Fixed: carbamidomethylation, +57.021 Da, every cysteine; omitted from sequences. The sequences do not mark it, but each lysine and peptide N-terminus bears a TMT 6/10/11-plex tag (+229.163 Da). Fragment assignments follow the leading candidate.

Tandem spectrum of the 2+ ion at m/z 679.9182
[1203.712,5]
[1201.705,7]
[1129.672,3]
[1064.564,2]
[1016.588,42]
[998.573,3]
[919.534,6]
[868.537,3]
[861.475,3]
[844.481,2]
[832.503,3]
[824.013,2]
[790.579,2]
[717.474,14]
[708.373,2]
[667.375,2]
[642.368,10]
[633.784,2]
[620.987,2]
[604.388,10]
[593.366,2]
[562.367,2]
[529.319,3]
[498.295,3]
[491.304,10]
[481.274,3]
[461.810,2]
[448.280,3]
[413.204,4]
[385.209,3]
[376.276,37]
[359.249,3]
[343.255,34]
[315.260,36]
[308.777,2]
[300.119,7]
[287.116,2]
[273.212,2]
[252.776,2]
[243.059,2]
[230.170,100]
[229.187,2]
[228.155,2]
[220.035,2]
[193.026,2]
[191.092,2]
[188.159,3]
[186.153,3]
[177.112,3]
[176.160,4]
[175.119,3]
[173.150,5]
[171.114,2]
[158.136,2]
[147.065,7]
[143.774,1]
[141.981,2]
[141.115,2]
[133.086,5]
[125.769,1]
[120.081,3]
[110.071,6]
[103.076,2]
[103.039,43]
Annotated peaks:
tag ion	230.170
int. PSD	300.119
a1	315.260
b1	343.255
y1-NH3	359.249
y1	376.276
int. PSDL	413.204
y2	491.304
y3	604.388
b4	642.368
y4	717.474
y5	832.503
b6	868.537
y6	919.534
y7-H2O	998.573
y7	1016.588
Rank 1: IPSDLLDK
Match confidence: confident, 99%
Theoretical neutral mass: 1357.8223 Da
Error: -0.3 ppm
Backbone bonds with an ion: 7 of 7
From protein: GRB10-interacting GYF protein 2 (GIGYF2, Q6Y7W6)
Protein positions: 58-65
Taxon: Homo sapiens
Residues the ladder does not order: none

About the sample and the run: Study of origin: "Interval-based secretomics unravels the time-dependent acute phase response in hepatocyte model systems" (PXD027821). Derived from Homo sapiens. Sample conditions: material: secretome (cell culture supernatant). Cleavage enzyme: trypsin. Spectra from Q Exactive.